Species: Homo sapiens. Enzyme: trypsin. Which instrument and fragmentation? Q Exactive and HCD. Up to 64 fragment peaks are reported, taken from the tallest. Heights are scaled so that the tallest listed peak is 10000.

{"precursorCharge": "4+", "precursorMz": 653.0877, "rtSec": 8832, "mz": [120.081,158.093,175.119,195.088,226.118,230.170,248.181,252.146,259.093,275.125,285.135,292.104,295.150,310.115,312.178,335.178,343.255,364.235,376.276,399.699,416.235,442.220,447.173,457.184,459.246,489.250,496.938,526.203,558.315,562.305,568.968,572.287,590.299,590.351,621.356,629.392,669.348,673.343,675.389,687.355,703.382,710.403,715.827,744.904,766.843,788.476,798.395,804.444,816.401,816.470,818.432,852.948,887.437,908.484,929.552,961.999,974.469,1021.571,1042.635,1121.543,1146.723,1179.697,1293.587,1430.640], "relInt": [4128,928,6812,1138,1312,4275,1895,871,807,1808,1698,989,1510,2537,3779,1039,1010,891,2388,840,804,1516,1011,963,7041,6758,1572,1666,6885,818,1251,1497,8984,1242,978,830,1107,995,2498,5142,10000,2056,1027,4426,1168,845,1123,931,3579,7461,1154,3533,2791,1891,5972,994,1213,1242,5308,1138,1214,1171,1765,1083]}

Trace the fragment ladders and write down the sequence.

In neutral form, the 4+ precursor at m/z 653.0877 has a mass of 2608.322 Da.

The y-ion series, read from the C-terminus, with a start of 19.018 (water plus a proton):
y1 175.119: +156.101 = R
y2 312.178: +137.059 = H
y3 459.246: +147.068 = F
y4 558.315: +99.069 = V
y5 687.355: +129.040 = E
y6 816.401: +129.046 = E
y7 887.437: +71.036 = A
y8 974.469: +87.032 = S
y9 1121.543: +147.074 = F
y11 1293.587: +172.044 = a gap that may be D + G (this step gives no order)
y12 1430.640: +137.053 = H
How far from the last y ion to MH+? 1178.69 = a stretch of undetermined residues

b-ion series, N-terminus onward, starting at 1.007 (a proton):
b 489.250: +488.243 = a gap that may be C(+57.02) + V, or M + Q, after taking off the terminal +229.16 (this step gives no order)
b 590.299: +101.049 = T
b 703.382: +113.083 = L/I
b 816.470: +113.088 = L/I
b 929.552: +113.082 = L/I
b 1042.635: +113.083 = L/I
b 1179.697: +137.062 = H

That gives [488.243 Da]TLLLLHH[172.044 Da]FSAEEVFHR; these steps do not settle the rest. Each L may be isoleucine.

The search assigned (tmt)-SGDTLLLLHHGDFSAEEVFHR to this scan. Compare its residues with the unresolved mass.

- (tmt)-SGD: calculated 488.243, observed 488.243
- GD: calculated 172.048, observed 172.044
Its calculated mass is 2608.324 Da, and the precursor gives 2608.322.

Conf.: secure
Fragment ions:
ion	m/z
y1	175.12
y2	312.18
y3	459.25
y4	558.32
y5	687.36
y6	816.40
y7	887.44
y8	974.47
y9	1121.54
y11	1293.59
y12	1430.64
y12++	715.83
b3	489.25
b4	590.30
b5	703.38
b6	816.47
b7	929.55
b8	1042.64
b9	1179.70
b9++	590.35
b12++	744.90
b12+++	496.94
b13++	818.43
b16++	962.00
y1-NH3	158.09
y2-NH3	295.15
y3-NH3	442.22
y5-H2O	669.35
y5-H2O++	335.18
y6-H2O	798.40
y6-H2O++	399.70
b4-H2O	572.29
b14-H2O++	852.95
a4	562.31
a5	675.39
a6	788.48
int(HG)	195.09
int(EE)	259.09
int(HH)	275.13
int(FH)	285.14
int(HGD)	310.12
int(LLH)	364.24
int(HHGD)	447.17
int(HGDF)	457.18
imm. F	120.08
cleaved tag	230.17